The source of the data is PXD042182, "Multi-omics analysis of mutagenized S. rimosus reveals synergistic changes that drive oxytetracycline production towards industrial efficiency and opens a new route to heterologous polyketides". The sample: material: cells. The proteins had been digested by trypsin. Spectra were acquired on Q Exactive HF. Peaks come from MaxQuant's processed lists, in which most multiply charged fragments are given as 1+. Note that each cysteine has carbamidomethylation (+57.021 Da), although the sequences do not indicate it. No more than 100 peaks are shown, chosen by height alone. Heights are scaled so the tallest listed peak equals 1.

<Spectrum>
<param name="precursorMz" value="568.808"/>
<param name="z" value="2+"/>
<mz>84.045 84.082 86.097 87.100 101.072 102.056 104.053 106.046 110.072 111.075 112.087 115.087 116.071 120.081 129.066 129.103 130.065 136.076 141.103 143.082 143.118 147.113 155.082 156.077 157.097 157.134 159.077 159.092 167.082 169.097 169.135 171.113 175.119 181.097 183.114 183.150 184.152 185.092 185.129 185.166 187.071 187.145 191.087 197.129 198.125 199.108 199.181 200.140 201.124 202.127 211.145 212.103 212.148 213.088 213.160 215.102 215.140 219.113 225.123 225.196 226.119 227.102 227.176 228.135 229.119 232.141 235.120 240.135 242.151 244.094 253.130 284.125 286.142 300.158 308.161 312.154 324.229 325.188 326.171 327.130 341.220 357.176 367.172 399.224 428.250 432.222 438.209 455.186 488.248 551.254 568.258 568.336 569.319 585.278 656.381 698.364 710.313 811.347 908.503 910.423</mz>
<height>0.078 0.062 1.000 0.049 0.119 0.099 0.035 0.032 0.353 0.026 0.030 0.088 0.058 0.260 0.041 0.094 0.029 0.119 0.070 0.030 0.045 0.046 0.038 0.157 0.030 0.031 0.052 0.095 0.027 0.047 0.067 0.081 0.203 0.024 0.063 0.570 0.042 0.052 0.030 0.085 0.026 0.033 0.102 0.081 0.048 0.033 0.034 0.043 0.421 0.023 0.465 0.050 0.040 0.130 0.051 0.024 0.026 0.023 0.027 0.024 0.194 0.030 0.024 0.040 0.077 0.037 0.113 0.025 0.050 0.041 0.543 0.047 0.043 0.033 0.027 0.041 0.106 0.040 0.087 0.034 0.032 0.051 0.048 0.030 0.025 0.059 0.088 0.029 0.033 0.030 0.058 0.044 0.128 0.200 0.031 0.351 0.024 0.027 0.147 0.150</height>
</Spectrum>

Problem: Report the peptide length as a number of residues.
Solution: 10 residues in total.

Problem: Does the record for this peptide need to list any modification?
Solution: No modification to report.

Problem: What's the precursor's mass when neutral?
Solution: The value is 1135.601 Da, the product of (m/z − 1.00728) and 2.

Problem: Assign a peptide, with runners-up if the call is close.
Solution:
* DIPLLFANPH (99%)

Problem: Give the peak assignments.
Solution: 86.097 -> Imm-L/I, 87.100 -> Imm-L/I isotope, 110.072 -> Imm-H, 111.075 -> Imm-H isotope, 120.081 -> Imm-F, 156.077 -> y1, 183.150 -> internal-IP-CO, 184.152 -> internal-IP-CO isotope, 199.181 -> internal-LL-CO, 201.124 -> a2, 202.127 -> a2 isotope, 211.145 -> internal-IP, 212.103 -> internal-NP, 212.148 -> internal-IP isotope, 219.113 -> internal-FA, 227.176 -> internal-LL, 229.119 -> b2, 235.120 -> y2-H2O, 253.130 -> y2, 308.161 -> b3-H2O, 324.229 -> internal-IPL, 326.171 -> b3, 367.172 -> y3, 438.209 -> y4, 585.278 -> y5, 656.381 -> internal-PLLFAN, 698.364 -> y6, 908.503 -> y8

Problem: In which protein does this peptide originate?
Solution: NADH-quinone oxidoreductase subunit F (nqo4, A0ABY3Z4B7), residues 105 to 114.